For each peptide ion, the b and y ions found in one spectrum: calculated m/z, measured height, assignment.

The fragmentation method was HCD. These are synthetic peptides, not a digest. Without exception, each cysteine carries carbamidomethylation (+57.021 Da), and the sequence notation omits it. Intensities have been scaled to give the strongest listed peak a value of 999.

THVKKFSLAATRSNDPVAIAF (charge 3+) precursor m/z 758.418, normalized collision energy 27
166.086;139 (y1),
237.123;181 (y2),
239.114;43 (b2),
338.182;34 (b3),
350.207;32 (y3),
471.282;15 (b8^2),
506.801;17 (b9^2),
542.319;14 (b10^2),
828.944;245 (b15^2),
877.471;99 (b16^2),
927.005;252 (b17^2),
962.524;999 (b18^2),
1019.066;300 (b19^2),
1054.584;68 (b20^2)

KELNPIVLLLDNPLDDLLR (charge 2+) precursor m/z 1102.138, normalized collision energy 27
175.119;274 (y1),
516.314;220 (y4),
794.477;356 (b7),
907.561;512 (b8),
955.521;539 (y8),
1020.645;304 (b9),
1070.548;455 (y9),
1183.632;727 (y10),
1248.756;221 (b11),
1296.716;567 (y11),
1409.800;572 (y12),
1508.868;218 (y13),
1719.005;999 (y15),
1833.048;228 (y16)

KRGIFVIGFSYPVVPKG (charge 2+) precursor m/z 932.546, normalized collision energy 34
204.134;299 (y2),
285.203;37 (b2),
301.187;999 (y3),
400.255;124 (y4),
553.329;68 (b10^2),
596.377;53 (y6),
634.861;67 (b11^2),
683.388;105 (b12^2),
701.446;60 (b6),
732.922;77 (b13^2),
782.456;46 (b14^2),
814.530;66 (b7),
868.498;181 (y16^2),
1018.620;37 (b9),
1105.652;47 (b10),
1268.715;144 (b11),
1464.836;66 (b13),
1563.905;47 (b14)

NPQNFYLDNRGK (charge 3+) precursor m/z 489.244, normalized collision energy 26
147.113;33 (y1),
212.103;55 (b2),
237.643;386 (y4^2),
295.156;182 (y5^2),
340.162;138 (b3),
351.698;299 (y6^2),
433.230;400 (y7^2),
454.204;53 (b4),
474.278;273 (y4),
506.764;301 (y8^2),
563.786;999 (y9^2),
589.305;695 (y5),
601.273;281 (b5),
627.815;498 (y10^2),
676.341;816 (y11^2),
702.389;507 (y6),
764.336;130 (b6),
865.453;124 (y7),
992.447;38 (b8),
1012.521;34 (y8)

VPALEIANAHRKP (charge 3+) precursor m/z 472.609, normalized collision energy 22
116.071;53 (y1),
197.128;174 (b2),
244.166;10 (y2),
268.166;51 (b3),
269.166;14 (y4^2),
304.685;11 (y5^2),
361.706;14 (y6^2),
381.250;30 (b4),
397.225;22 (y7^2),
400.267;15 (y3),
453.767;75 (y8^2),
508.780;6 (b10^2),
510.292;18 (b5),
518.288;195 (y9^2),
537.326;29 (y4),
574.830;258 (y10^2),
586.830;6 (b11^2),
608.363;12 (y5),
610.349;999 (y11^2),
623.376;11 (b6),
650.878;61 (b12^2),
658.875;929 (y12^2),
694.413;10 (b7),
722.406;12 (y6),
793.443;5 (y7),
808.456;7 (b8)

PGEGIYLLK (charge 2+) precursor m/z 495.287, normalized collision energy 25
147.113;410 (y1),
155.081;348 (b2),
260.197;210 (y2),
284.124;234 (b3),
341.146;100 (b4),
373.281;76 (y3),
454.230;132 (b5),
536.344;174 (y4),
617.293;101 (b6),
649.428;38 (y5),
706.450;300 (y6),
730.377;219 (b7),
835.492;371 (y7),
843.461;162 (b8),
892.514;999 (y8)

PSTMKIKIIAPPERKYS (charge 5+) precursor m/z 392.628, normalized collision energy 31
106.050;52 (y1),
185.092;75 (b2),
199.108;10 (y3^2),
269.113;11 (y2),
273.141;5 (b5^2),
277.158;14 (y4^2),
286.140;106 (b3),
292.824;50 (y7^3),
300.518;13 (b8^3),
329.683;11 (b6^2),
390.206;486 (y6^2),
393.731;82 (b7^2),
397.208;12 (y3),
417.180;34 (b4),
434.591;9 (y11^3),
438.732;999 (y7^2),
450.273;81 (b8^2),
474.251;132 (y8^2),
506.815;11 (b9^2),
530.793;29 (y9^2),
542.333;25 (b10^2),
545.275;40 (b5),
553.309;43 (y4),
558.664;15 (y14^3),
587.335;16 (y10^2),
651.382;12 (y11^2),
658.359;41 (b6),
682.352;65 (y5),
779.405;516 (y6),
876.457;79 (y7),
899.538;17 (b8),
947.495;21 (y8)